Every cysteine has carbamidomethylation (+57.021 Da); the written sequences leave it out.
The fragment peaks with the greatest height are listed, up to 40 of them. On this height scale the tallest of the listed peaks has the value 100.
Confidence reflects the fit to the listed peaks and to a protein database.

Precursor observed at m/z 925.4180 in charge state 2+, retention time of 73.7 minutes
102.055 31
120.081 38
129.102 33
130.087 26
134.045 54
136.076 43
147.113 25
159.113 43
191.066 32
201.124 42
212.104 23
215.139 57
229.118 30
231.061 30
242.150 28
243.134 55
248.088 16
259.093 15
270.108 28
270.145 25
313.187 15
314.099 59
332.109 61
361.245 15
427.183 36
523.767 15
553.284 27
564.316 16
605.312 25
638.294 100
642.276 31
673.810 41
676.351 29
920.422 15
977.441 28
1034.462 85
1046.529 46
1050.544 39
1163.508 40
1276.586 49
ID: DDTLELEGGDEAEDLTK (prob. 90%)
Formula: C75H120N18O36; Precursor error: +5.5 ppm; Bond coverage: 11 of 16; Species: Homo sapiens; Precursor neutral mass: 1848.821 Da; Residues whose order the peaks leave open: L4-E5, D10-E11, E13-D14, L15-T16
Fragment ions:
147.113 → y1
361.245 → y3
605.312 → y5
676.351 → y6
920.422 → y8
977.441 → y9
1034.462 → y10
1163.508 → y11
1276.586 → y12
231.061 → b2
332.109 → b3
129.102 → y1-H2O
130.087 → y1-NH3
314.099 → b3-H2O
427.183 → b4-H2O
102.055 → Imm-E

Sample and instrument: Source species: Homo sapiens. Experimental condition: material: T lymphocyte nuclei; extract: TiO2 phosphopeptide enrichment; silac mix: resting vs IL-2 stimulated 5 min. The spectra were recorded with HCD fragmentation.